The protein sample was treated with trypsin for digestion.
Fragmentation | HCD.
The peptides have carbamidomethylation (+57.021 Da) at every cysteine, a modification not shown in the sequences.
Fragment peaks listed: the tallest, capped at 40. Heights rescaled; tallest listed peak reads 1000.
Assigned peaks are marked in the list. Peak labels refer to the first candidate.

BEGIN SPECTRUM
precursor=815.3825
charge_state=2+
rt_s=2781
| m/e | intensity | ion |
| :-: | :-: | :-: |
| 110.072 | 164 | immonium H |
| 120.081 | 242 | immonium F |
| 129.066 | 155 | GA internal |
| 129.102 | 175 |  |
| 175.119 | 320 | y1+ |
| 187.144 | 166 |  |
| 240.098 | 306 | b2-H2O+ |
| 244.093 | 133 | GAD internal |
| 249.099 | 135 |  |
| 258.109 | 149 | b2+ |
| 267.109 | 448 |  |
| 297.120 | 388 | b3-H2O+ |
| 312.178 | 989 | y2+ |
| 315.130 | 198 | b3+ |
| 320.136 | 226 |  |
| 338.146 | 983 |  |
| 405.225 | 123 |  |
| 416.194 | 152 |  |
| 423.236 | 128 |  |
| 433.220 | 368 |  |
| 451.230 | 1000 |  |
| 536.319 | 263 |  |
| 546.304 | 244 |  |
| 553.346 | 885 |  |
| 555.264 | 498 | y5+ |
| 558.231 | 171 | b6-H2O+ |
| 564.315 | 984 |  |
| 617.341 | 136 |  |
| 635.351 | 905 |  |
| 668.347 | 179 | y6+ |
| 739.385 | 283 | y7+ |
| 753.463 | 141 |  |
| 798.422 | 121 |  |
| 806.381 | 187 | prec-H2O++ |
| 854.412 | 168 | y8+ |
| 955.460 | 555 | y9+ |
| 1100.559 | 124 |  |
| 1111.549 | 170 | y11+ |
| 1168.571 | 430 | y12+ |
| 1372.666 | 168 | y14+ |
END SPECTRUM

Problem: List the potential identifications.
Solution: EQGFGGVTDAIGADHR - 0.99

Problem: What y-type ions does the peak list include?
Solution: y1, y2, y5, y6, y7, y8, y9, y11, y12 and y14.

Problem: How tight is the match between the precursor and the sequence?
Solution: Expected m/z 815.3844; deviation -2.4 ppm.